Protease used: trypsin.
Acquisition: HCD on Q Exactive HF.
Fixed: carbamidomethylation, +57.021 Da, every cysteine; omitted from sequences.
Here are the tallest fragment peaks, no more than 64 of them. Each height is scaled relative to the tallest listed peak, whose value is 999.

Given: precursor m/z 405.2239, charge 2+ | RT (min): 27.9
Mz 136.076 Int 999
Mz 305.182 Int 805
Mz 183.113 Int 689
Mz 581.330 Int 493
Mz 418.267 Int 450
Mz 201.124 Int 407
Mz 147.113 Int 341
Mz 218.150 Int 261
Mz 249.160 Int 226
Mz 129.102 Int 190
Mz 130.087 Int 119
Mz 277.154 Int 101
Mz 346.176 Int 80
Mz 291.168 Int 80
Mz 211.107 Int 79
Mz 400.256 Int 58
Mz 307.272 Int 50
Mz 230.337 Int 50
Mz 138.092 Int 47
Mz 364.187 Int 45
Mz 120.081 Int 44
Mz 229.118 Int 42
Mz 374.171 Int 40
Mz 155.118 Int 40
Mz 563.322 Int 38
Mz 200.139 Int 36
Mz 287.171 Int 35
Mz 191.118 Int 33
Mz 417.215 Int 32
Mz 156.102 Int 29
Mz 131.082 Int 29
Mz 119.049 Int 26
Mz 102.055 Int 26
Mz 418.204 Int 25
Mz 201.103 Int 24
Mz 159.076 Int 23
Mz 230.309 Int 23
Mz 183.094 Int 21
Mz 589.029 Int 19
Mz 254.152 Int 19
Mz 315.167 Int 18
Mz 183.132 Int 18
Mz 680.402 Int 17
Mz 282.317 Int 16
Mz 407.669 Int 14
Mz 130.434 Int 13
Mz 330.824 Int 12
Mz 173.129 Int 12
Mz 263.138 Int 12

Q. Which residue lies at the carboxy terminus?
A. It is lysine (K).

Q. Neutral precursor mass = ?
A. 808.433 Da, found by subtracting 1.00728 from the m/z and multiplying the difference by 2.

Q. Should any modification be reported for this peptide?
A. No modifications to list.

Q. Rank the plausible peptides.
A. EVYLSAK (99%)

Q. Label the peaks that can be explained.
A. 147.113 y1 | 218.150 y2 | 305.182 y3 | 418.267 y4 | 581.330 y5 | 291.168 y5 2+ | 680.402 y6 | 229.118 b2 | 129.102 y1-H2O | 130.087 y1-NH3 | 200.139 y2-H2O | 287.171 y3-H2O | 400.256 y4-H2O | 563.322 y5-H2O | 211.107 b2-H2O | 374.171 b3-H2O | 102.055 a1 | 201.124 a2 | 364.187 a3 | 131.082 SA-CO internal | 159.076 SA internal | 249.160 YL-CO internal | 263.138 VY internal | 277.154 YL internal | 136.076 immonium Y

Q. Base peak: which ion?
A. mz=136.076; ion=immonium Y; description=the immonium ion of tyrosine